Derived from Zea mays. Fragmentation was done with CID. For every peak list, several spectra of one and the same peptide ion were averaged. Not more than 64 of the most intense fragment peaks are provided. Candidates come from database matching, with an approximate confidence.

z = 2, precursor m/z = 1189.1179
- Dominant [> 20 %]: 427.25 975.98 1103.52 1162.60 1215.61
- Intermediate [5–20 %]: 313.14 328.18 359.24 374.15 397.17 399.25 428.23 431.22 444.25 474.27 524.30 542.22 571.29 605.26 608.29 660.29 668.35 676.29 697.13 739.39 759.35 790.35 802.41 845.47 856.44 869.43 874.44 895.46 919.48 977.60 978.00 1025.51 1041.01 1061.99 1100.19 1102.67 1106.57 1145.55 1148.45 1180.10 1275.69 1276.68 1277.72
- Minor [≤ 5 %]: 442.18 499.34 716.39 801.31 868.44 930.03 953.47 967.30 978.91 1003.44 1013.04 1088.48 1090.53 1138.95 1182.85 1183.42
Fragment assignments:
ion	m/z
y18^2	975.98
y10	1162.60
b4	427.25
b12	1215.61
b3	328.18
b7	668.35
a4	399.25
b8	739.39
y19^2	1025.51
y11	1275.69
b5	524.30
parent-H2O^2	1180.10
y10-NH3	1145.55
y3	359.24
y11+i	1276.68
internal PGSA	313.14
y4	474.27
y6	716.39
internal PGSAE	442.18
b9	868.44
Shortlist: {"IDVVPGSAEYALPFTTLEDALR": "99%"}
Chemical formula: C108H169N25O35 | Explained intensity: 53% | Stretches of unproven order: I1-V3, G6-S7, Y10-A11, P13-T16, L17-E18, A20-R22